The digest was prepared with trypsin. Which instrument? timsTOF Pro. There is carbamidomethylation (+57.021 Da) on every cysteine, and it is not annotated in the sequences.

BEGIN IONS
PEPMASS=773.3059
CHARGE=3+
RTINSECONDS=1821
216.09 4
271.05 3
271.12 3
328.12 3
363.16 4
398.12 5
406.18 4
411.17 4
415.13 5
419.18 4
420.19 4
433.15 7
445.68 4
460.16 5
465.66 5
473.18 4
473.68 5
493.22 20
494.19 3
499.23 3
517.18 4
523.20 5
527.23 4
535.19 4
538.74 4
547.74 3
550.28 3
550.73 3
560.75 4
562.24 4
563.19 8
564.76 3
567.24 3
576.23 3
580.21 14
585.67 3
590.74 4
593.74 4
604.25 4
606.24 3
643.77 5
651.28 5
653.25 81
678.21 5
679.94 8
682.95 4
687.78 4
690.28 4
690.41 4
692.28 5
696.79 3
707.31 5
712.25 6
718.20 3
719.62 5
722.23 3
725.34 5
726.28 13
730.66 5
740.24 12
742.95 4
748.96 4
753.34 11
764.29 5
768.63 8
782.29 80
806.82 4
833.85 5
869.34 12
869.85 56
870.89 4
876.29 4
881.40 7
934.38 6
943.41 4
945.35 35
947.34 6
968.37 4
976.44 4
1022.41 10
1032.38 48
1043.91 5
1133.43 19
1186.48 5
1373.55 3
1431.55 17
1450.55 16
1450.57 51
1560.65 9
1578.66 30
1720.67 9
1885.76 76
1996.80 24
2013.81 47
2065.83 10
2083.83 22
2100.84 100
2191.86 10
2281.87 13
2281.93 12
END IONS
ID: GCSQFCKPGYTSYECSCAR
Confidence in the match: 0.99
PTMs: only the fixed ones
Monoisotopic mass: 2316.9020 Da
Intensity explained: 68%
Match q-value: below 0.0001
Source protein: Protein Z, vitamin K-dependent plasma glycoprotein a (proza, A0A8C9XU41)
Position in protein: 138-156
Residues the ladder does not order: G1-C2, P8-G9, C17-R19
Annotated peaks: [(2100.84, "y17+"), (653.25, "y5+"), (782.29, "y6+"), (1885.76, "y15+"), (869.85, "y14++"), (1450.57, "y12+"), (1032.38, "y8+"), (2013.81, "y16+"), (945.35, "y7+"), (1578.66, "y13+"), (1996.80, "y16-NH3+"), (2083.83, "y17-NH3+"), (493.22, "y4+"), (1133.43, "y9+"), (580.21, "b5+"), (740.24, "b6+"), (1022.41, "b9+"), (1720.67, "y14-H2O+"), (1560.65, "y13-H2O+"), (563.19, "b5-NH3+"), (433.15, "b4+"), (934.38, "y15-H2O++"), (712.25, "a6+"), (415.13, "b4-H2O+"), (643.77, "b11++"), (473.18, "y7++"), (363.16, "int SQF"), (406.18, "y3+"), (1373.55, "b12+"), (722.23, "b6-H2O+")]